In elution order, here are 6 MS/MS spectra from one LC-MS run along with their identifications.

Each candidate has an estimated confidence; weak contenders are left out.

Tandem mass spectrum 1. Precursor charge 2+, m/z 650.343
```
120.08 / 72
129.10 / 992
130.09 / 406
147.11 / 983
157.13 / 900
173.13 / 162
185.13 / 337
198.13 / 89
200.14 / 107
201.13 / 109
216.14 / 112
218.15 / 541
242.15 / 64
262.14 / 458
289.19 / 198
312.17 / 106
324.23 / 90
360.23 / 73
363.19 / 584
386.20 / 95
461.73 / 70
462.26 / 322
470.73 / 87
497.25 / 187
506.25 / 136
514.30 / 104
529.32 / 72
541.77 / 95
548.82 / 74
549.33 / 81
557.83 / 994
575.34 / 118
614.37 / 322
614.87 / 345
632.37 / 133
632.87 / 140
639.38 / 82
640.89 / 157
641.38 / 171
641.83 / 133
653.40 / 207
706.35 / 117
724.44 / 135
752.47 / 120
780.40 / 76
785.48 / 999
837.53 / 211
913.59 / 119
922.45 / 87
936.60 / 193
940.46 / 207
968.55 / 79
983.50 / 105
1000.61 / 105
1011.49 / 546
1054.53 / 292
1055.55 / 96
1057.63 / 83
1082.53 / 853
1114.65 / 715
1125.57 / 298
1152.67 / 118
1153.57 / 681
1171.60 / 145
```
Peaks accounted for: 147.11 y1; 218.15 y2; 289.19 y3; 360.23 y4; 780.40 y8; 201.13 b2; 706.35 b6; 940.46 b8; 470.73 b8^2; 1011.49 b9; 506.25 b9^2; 1082.53 b10; 541.77 b10^2; 1153.57 b11; 129.10 y1-H2O; 130.09 y1-NH3; 200.14 y2-H2O; 922.45 b8-H2O; 461.73 b8-H2O^2; 497.25 b9-H2O^2; 173.13 a2; 983.50 a9; 1054.53 a10; 1125.57 a11; 641.83 precursor-NH3^2; 120.08 imm. F
Interpretation: SIYRGEFSAAAK 0.99
PTMs: none
Formula: C58H90N16O18
Theoretical neutral mass: 1298.6619 Da
Share of listed intensity explained: 45%
Order not fixed by the main ion series: S1-I2, Y3-R4, G5-E6, F7-S8
Probable second peptide in the scan: ALGGSKPLIVTDK, charge 2, m/z 649.89; its peaks: 185.13 b2; 242.15 b3; 262.14 y2; 363.19 y3; 386.20 b5; 462.26 y4; 514.30 b6; 575.34 y5; 724.44 b8; 785.48 y7; 837.53 b9; 936.60 b10; 1000.61 y9; 1057.63 y10; 1114.65 y11; 1152.67 b12

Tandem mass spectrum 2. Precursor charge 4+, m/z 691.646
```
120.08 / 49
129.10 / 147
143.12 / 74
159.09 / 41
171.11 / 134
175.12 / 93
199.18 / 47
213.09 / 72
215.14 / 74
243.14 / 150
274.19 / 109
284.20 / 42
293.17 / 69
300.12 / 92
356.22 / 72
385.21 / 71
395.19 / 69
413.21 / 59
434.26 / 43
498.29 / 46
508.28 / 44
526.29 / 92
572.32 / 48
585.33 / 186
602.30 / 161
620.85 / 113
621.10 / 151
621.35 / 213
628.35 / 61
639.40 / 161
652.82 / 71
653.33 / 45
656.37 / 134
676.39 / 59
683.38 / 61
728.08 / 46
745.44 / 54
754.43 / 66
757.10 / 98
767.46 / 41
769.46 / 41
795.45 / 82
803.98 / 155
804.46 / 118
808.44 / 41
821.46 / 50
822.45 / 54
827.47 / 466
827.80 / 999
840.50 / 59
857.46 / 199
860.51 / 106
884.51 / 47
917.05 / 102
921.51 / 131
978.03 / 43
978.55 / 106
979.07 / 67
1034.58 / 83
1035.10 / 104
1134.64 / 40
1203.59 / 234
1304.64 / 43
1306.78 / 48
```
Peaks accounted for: 175.12 y1; 434.26 y3; 676.39 y5; 1203.59 y9; 602.30 y9^2; 1304.64 y10; 652.82 y10^2; 857.46 y14^2; 921.51 y15^2; 978.03 y16^2; 1034.58 y17^2; 1134.64 y19^2; 827.47 y21^3; 620.85 y21^4; 171.11 b2; 284.20 b3; 143.12 a2; 300.12 int. PDS; 413.21 int. IPDS; 526.29 int. PDSIL; 159.09 imm. W; 621.10 y21^4 13C; 621.35 y21^4 13C2
Interpretation: IGIPDSILLKPAKLTPDEWEIMKR 0.99
PTMs: none
Formula: C127H211N31O35S
Theoretical neutral mass: 2762.5405 Da
Share of listed intensity explained: 39%
Order not fixed by the main ion series: I1-G2, P4-D5, S6-I7, P11-L14, P16-W19, E20-I21, M22-K23

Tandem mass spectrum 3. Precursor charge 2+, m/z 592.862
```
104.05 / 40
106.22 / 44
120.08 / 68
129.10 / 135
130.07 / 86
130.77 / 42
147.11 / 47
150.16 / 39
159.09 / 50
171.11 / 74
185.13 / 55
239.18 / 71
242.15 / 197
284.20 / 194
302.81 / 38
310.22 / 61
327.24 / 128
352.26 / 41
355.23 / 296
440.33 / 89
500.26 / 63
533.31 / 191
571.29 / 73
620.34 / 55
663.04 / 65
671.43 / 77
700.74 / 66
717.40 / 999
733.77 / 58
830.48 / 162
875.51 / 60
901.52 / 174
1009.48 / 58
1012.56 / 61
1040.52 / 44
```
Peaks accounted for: 147.11 y1; 533.31 y5; 620.34 y6; 717.40 y7; 830.48 y8; 901.52 y9; 171.11 b2; 284.20 b3; 355.23 b4; 129.10 y1-H2O; 327.24 a4; 185.13 int. LA; 242.15 int. GLA; 500.26 int. PSPFA; 571.29 int. PSPFAA; 120.08 imm. F
Interpretation: LGLALPSPFAAK 0.99
PTMs: none
Formula: C57H93N13O14
Theoretical neutral mass: 1183.6965 Da
Share of listed intensity explained: 73%
Order not fixed by the main ion series: L1-G2, P8-A11

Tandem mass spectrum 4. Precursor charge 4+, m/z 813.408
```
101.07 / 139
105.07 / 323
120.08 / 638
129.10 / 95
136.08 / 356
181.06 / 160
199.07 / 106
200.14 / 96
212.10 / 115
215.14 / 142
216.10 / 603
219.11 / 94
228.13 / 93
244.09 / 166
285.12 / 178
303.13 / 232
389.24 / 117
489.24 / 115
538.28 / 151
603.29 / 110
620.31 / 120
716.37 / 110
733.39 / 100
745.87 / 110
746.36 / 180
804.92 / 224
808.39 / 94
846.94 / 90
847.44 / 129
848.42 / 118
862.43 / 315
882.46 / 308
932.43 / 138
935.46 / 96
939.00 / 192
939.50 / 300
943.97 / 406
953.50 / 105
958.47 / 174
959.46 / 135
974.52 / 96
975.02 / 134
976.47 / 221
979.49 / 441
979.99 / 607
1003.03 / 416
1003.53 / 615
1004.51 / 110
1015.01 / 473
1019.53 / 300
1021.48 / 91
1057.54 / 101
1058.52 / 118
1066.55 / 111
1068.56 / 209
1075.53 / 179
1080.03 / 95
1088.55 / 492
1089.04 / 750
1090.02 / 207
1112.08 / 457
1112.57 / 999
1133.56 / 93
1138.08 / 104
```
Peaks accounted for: 953.50 y8; 804.92 y15^2; 862.43 y16^2; 943.97 y17^2; 979.49 y18^2; 1015.01 y19^2; 1088.55 y20^2; 1138.08 y21^2; 620.31 b5; 733.39 b6; 848.42 b7; 976.47 b8; 1075.53 b9; 129.10 y1-H2O; 200.14 y2-H2O; 935.46 y17-NH3^2; 1080.03 y20-NH3^2; 212.10 b2-H2O; 489.24 b4-NH3; 716.37 b6-NH3; 958.47 b8-H2O; 959.46 b8-NH3; 1057.54 b9-H2O; 1058.52 b9-NH3; 101.07 a1; 120.08 imm. F; 136.08 imm. Y; 979.99 y18^2 13C
Interpretation: QTYINIDQVFAAYDANGDGKITKEEFTAK 0.90
PTMs: none
Formula: C145H220N36O49
Theoretical neutral mass: 3249.5830 Da
Share of listed intensity explained: 42%
Order not fixed by the main ion series: Q1-N5, A15-I21, T22-K29

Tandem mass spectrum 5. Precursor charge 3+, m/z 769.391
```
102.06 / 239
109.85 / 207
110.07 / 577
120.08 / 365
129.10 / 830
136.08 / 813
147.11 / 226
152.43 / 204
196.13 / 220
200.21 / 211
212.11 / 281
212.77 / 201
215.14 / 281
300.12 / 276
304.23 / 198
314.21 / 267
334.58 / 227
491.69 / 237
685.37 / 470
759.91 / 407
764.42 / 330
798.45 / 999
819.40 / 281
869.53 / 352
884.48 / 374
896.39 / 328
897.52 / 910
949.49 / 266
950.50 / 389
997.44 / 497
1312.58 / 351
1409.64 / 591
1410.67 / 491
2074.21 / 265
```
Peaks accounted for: 896.39 y7; 997.44 y8; 1312.58 y11; 1409.64 y12; 685.37 b7; 798.45 b8; 897.52 b9; 300.12 int. PSD; 102.06 imm. E; 120.08 imm. F
Interpretation: SRLEAAGLVPSDITSWDDFAR 0.90
PTMs: none
Formula: C101H156N28O34
Theoretical neutral mass: 2305.1339 Da
Share of listed intensity explained: 38%
Order not fixed by the main ion series: S1-G7, S11-I13, S15-R21

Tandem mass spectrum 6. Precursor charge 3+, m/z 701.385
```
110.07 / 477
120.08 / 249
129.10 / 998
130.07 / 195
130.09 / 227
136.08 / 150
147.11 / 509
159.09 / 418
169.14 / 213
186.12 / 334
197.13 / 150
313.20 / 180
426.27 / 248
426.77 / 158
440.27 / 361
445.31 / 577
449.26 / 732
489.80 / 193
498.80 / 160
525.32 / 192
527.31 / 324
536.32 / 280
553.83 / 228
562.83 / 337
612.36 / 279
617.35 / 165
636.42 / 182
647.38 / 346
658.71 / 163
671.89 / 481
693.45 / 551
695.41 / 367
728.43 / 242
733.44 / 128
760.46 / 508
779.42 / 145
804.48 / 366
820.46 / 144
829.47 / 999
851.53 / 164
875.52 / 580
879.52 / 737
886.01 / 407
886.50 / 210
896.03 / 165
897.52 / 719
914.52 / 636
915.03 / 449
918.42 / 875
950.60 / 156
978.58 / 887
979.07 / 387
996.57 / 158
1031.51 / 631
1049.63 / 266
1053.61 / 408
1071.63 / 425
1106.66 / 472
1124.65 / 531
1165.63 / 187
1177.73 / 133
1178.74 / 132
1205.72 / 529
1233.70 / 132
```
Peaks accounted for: 733.44 y6; 804.48 y7; 875.52 y8; 1071.63 y10; 536.32 y10^2; 918.42 b8; 1031.51 b9; 120.08 imm. F
Interpretation: RVSETETDLPVAAFNLLAR 0.90
PTMs: none
Formula: C92H152N26O30
Theoretical neutral mass: 2101.1168 Da
Share of listed intensity explained: 15%
Order not fixed by the main ion series: R1-D8, P10-V11, F14-R19

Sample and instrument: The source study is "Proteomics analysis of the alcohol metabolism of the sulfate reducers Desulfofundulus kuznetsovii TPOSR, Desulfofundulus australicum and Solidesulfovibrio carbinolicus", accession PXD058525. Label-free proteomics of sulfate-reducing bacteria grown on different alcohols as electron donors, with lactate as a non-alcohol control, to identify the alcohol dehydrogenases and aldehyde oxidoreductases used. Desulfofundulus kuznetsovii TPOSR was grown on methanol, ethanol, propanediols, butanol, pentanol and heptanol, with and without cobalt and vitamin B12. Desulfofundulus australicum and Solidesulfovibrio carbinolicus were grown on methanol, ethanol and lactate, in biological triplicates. The sample: material: cells; genotype: wild type; treatment: electron donor: ethanol; dose: 20 mM; medium: sulfate basal medium with cobalt and vitamin B12; time: mid-exponential phase. The sample was digested using trypsin. These are HCD spectra acquired on Orbitrap Exploris 480.